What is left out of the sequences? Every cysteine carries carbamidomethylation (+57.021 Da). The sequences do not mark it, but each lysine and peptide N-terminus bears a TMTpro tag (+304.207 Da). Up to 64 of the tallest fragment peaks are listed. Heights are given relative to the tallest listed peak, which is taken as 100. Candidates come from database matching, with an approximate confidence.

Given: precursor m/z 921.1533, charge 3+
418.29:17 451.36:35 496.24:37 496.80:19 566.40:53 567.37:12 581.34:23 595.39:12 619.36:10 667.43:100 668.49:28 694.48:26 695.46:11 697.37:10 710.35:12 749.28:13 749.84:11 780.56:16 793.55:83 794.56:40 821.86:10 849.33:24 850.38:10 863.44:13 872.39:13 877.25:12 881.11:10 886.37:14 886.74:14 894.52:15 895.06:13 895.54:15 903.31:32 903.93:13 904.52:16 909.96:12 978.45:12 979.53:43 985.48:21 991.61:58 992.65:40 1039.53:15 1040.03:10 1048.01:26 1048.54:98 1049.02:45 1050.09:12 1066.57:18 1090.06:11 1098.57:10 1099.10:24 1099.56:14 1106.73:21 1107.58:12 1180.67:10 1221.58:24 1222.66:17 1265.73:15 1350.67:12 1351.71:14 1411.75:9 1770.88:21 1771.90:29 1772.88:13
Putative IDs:
1) IYLVEPTGSFEDDPNLTDK	0.99
Modifications: only the fixed ones
Elemental formula: C112[13C]14H195N23[15N]4O41
Monoisotopic mass: 2760.4355 Da
Mass error: +0.9 ppm
Precursor neutral mass: 2760.438 Da
Order not fixed by the main ion series: E5-P6, G8-S9
Ion assignments:
ion	m/z
b1	418.29
y1	451.36
y6++	496.24
y2	566.40
y2 isotope	567.37
b2	581.34
y3	667.43
y3 isotope	668.49
b3	694.48
b3 isotope	695.46
y10++	749.28
y4	780.56
b4	793.55
b4 isotope	794.56
y12++	821.86
y13++	872.39
y5	894.52
y6	991.61
y6 isotope	992.65
b16++	1048.01
b17++	1098.57
y7	1106.73
y7 isotope	1107.58
y8	1221.58
y8 isotope	1222.66
y9	1350.67
b10	1411.75
b13	1770.88

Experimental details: The sample was sourced from Streptomyces formicae. Recorded for this sample: material: whole-cell biomass; medium: SFM agar; time: 5 days growth. Digestion of the proteins employed trypsin. Fragmentation: CID; instrument: Orbitrap Eclipse. Fragments were measured at unit resolution, so match them within 0.5 m/z.